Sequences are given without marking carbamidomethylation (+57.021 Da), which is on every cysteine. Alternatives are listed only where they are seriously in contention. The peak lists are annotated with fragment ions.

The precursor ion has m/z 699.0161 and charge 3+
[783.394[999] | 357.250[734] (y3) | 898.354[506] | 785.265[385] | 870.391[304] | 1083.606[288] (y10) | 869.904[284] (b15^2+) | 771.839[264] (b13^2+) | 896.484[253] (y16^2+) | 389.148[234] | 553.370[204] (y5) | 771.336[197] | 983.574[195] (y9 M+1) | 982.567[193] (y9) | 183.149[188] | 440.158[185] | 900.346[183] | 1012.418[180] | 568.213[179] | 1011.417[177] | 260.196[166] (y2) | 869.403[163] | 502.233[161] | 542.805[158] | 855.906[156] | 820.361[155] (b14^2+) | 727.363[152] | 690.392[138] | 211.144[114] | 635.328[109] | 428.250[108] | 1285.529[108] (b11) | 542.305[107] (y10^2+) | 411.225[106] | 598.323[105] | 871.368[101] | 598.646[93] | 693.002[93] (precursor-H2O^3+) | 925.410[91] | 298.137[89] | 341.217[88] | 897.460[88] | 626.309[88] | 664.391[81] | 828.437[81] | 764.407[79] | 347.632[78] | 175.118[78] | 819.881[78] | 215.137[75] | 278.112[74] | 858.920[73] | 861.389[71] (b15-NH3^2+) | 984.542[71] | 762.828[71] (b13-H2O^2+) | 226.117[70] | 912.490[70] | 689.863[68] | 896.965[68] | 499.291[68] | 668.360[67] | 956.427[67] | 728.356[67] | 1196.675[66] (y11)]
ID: [+43.0058]-MEHQCGLITGDKEPVPLK (prob. 55%)
Measured neutral mass: 2094.026 Da

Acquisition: Source species: Cricetulus griseus. Recorded for this sample: strain: CHO-K1 (monoclonal antibody producing); material: cells; medium: SFM-II; treatment: 37 °C (no shift). Digestion protease: trypsin. The fragmentation method was HCD, and the measurements were made on Orbitrap Eclipse.